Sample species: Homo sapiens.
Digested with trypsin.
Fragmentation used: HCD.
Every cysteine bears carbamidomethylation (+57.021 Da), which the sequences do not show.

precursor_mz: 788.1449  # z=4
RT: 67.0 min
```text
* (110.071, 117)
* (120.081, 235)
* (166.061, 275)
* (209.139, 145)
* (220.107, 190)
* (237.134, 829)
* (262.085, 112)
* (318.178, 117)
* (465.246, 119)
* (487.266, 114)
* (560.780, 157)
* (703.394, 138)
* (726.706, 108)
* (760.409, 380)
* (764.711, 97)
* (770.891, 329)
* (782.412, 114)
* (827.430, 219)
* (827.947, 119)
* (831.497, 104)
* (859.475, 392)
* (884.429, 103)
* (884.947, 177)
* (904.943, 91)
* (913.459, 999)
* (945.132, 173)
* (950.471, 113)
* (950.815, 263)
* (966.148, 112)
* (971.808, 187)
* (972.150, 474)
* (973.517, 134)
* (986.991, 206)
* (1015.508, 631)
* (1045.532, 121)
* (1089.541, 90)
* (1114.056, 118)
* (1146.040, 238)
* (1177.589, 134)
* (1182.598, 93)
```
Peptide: VHPLAGQGVNM[Oxidation]GFGDISSLAHHLSTAAFNGK
Estimated confidence: 99%
Not ruled out: none close
Chemical formula: C138H213N41O42S
Mass error: -0.2 ppm
Matched intensity: 78%
Bonds covered: 15 of 30
Measured neutral mass: 3148.550 Da
Peak labels:
110.07 → imm. H
120.08 → imm. F
209.14 → a(2)
237.13 → b(2)
262.09 → int. NM[Oxidation]
318.18 → y(3)
465.25 → y(4)
487.27 → b(10)^2+
560.78 → b(11)^2+
703.39 → b(7)
760.41 → b(8)
770.89 → y(15)^2+
827.43 → y(16)^2+
859.48 → b(9)
884.95 → y(17)^2+
904.94 → y(18)-NH3^2+
913.46 → y(18)^2+
971.81 → y(29)^3+
972.15 → y(29)^3+ M+1
973.52 → b(10)
986.99 → y(19)^2+
1015.51 → y(20)^2+
1045.53 → y(10)
1146.04 → y(22)^2+
1177.59 → b(12)
1182.60 → y(11)